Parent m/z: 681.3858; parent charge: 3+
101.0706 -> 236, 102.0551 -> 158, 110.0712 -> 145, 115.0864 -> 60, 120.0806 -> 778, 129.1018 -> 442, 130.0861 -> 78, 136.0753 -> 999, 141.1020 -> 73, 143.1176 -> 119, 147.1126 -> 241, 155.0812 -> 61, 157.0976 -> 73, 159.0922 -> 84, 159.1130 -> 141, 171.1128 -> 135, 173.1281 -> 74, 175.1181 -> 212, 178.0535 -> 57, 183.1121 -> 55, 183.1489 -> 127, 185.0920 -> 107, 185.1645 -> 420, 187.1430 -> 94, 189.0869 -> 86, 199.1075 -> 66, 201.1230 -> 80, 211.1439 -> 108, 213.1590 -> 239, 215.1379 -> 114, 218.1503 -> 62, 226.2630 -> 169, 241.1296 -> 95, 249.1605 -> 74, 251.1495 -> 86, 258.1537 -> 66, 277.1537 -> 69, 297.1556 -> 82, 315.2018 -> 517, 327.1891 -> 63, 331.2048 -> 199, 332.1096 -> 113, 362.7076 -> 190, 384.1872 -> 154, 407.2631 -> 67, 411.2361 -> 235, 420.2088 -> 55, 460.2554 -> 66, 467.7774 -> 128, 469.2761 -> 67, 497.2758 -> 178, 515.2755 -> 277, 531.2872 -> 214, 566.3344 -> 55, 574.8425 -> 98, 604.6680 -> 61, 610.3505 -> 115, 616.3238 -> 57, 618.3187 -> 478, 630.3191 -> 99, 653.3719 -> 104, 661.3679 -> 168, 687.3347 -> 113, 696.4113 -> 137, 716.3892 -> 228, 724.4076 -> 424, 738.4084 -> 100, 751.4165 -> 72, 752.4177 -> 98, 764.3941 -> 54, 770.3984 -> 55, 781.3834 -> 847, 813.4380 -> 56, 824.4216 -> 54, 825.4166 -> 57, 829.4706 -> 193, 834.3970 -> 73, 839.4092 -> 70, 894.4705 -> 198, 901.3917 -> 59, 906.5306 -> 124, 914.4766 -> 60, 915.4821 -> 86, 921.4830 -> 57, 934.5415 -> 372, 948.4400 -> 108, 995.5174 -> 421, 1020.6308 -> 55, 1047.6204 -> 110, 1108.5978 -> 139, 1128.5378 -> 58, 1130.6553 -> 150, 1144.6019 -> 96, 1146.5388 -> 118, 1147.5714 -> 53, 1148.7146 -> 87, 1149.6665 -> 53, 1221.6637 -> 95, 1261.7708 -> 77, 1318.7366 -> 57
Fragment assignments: {"Imm-Q": 101.0706, "Imm-Y": 136.0753, "y1": 175.1181, "b2-NH3": 241.1296, "b2": 258.1537, "int QAP": 297.1556, "b6++": 327.1891, "y3": 331.2048, "b7++": 362.7076, "b8++": 411.2361, "y4": 460.2554, "b9++": 467.7774, "y5": 531.2872, "b11-NH3++": 566.3344, "b11++": 574.8425, "y6": 618.3187, "b6": 653.3719, "a7": 696.4113, "b7": 724.4076, "y7": 781.3834, "y8": 894.4705, "b9": 934.5415, "y9": 995.5174, "b10": 1047.6204, "y10": 1108.5978, "b11-H2O": 1130.6553, "y11": 1221.6637, "b12": 1261.7708, "y12": 1318.7366}
Proposed sequence: TRPGLQAPLLTLYSAQ[Deamidated]GVR [98%]
Modified residues: deamidation on Q16 | Elemental formula: C91H152N26O27 | Theoretical neutral mass: 2041.1320 Da | Bonds covered: 13 of 18 | Organism: Homo sapiens | Measured neutral mass: 2041.136 Da | Order not shown by the fragments: T1-R2, P3-Q6, G17-V18

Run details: The sample was sourced from Homo sapiens. Conditions of this sample: material: ancient tooth. The sample was digested using trypsin. Mass spectrometer: Orbitrap Exploris 480.